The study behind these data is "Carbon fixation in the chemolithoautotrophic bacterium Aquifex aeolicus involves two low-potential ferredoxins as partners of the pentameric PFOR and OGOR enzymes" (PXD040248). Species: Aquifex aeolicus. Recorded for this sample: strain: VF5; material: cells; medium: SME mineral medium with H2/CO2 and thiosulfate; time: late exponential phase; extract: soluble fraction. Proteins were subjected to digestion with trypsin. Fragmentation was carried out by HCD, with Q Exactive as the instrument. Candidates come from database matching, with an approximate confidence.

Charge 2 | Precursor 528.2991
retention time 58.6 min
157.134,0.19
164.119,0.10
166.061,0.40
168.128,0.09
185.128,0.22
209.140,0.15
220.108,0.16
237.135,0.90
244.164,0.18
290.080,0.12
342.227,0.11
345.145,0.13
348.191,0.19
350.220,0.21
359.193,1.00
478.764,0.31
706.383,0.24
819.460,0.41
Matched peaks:
* 157.134 = internal IA-CO
* 185.128 = internal IA
* 209.140 = a2
* 237.135 = b2
* 348.191 = internal IAY
* 350.220 = b3
* 359.193 = y3
* 478.764 = y8++
* 706.383 = y6
* 819.460 = y7
Assignment: VHIAYIPDK
Estimated confidence: 99%
Modifications: none | Elemental formula: C50H78N12O13 | Calculated mass: 1054.5811 Da | Mass error: +2.4 ppm | Matched intensity: 75% | Cleavages seen: 4 of 8 | Precursor neutral mass: 1054.584 Da | Residues whose order the peaks leave open: A4-I6, P7-K9